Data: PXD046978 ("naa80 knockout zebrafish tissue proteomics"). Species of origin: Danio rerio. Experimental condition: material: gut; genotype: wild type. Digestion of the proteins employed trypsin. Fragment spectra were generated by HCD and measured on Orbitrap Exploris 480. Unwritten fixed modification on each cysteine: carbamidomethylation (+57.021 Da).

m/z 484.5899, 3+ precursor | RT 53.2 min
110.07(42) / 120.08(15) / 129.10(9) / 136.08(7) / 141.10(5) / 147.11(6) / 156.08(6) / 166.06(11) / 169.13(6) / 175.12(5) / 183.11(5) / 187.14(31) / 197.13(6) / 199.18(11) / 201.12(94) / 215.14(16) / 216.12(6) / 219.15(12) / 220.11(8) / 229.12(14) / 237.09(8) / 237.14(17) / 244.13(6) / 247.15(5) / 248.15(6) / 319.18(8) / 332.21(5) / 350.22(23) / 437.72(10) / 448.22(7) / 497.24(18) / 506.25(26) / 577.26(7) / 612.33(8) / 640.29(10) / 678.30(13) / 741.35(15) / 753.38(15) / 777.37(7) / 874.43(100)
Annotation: y(1) +R at 175.12, y(3) +GS at 319.18, y(4) +E at 448.22, y(5) +E at 577.26, y(6) +T at 678.30, y(7) +V at 777.37, y(8) +P at 874.43, y(8)²⁺ at 437.72, y(9)²⁺ +H at 506.25, y(11)²⁺ +LV at 612.33, b(2) +DL at 229.12, y(9)-H2O²⁺ at 497.24, a(2) at 201.12, internal PV-CO at 169.13, internal PV at 197.13, internal VH at 237.14, internal LVH at 350.22, immonium H at 110.07
Candidate: DLLVHPVTEEGSR [0.99]
Modifications: none
Formula: C62H102N18O22
Intensity explained: 65%
Protein: Neutral alpha-glucosidase AB (ganabb, F1Q6Z9)
Position in protein: 743-755
Taxon: Danio rerio
Neutral mass: 1450.748 Da